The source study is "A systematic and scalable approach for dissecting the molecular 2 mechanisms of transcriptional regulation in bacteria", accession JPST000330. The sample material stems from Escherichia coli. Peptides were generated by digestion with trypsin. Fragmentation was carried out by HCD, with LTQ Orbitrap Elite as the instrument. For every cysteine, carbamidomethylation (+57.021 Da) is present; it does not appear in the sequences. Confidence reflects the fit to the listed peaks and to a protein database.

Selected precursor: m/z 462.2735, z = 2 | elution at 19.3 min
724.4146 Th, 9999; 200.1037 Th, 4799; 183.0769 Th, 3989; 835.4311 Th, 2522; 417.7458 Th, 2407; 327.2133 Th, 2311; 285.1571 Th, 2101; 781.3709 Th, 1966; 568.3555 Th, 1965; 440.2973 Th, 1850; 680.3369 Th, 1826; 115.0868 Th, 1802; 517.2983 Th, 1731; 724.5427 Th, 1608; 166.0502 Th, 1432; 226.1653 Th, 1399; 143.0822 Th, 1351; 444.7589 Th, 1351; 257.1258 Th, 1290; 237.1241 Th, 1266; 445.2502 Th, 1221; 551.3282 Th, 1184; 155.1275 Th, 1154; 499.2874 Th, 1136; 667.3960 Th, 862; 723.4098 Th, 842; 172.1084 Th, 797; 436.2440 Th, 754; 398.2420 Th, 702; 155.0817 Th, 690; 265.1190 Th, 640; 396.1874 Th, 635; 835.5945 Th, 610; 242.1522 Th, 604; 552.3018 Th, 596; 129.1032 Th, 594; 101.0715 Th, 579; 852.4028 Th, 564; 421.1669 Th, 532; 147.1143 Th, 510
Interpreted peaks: 101.0715 -> Q immonium, 155.1275 -> y(1)+, 172.1084 -> a(2)+, 183.0769 -> b(2)-NH3+, 200.1037 -> b(2)+, 226.1653 -> y(2)+, 257.1258 -> b(3)+, 285.1571 -> int. QGV, 327.2133 -> y(3)+, 398.2420 -> int. GVQL, 440.2973 -> y(4)+, 551.3282 -> y(5)-NH3+, 568.3555 -> y(5)+
Top hit: AQGVQLTAK[+8.0142] 99%
Formula: C33[13C]6H70N10[15N]2O13
Theoretical neutral mass: 922.5327 Da
Mass error: -0.3 ppm
Matched intensity: 38%
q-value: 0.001
From protein: Outer membrane protein A (ompA, P0A911)
Residues: 95-103
Taxon: Escherichia coli
Precursor neutral mass: 922.532 Da